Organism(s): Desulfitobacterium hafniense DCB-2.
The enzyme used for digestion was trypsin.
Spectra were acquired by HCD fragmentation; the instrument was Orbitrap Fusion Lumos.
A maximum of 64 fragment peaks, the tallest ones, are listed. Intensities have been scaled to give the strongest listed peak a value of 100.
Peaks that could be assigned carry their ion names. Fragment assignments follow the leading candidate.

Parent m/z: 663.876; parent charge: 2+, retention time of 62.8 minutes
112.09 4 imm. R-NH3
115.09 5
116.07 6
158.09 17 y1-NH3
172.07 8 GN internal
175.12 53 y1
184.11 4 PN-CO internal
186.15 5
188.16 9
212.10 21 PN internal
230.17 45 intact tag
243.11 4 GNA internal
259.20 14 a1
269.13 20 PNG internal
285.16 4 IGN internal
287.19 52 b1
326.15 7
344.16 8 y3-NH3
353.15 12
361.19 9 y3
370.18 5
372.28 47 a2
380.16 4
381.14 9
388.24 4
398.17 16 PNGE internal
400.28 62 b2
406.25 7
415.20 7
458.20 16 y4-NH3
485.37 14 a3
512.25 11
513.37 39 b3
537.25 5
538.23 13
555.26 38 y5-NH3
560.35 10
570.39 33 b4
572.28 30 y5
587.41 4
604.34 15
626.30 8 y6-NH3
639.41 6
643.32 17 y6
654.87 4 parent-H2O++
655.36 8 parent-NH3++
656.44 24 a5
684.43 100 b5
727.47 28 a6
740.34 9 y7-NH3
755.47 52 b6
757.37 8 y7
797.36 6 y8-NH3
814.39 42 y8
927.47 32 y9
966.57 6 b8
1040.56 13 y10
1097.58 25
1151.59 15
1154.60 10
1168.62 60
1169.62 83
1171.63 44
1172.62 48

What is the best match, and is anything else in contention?
[TMT6plex]-GLIGNAPNGER
Conf.: very strong, 99%
Close rivals: none close

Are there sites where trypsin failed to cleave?
Missed cleavages: none.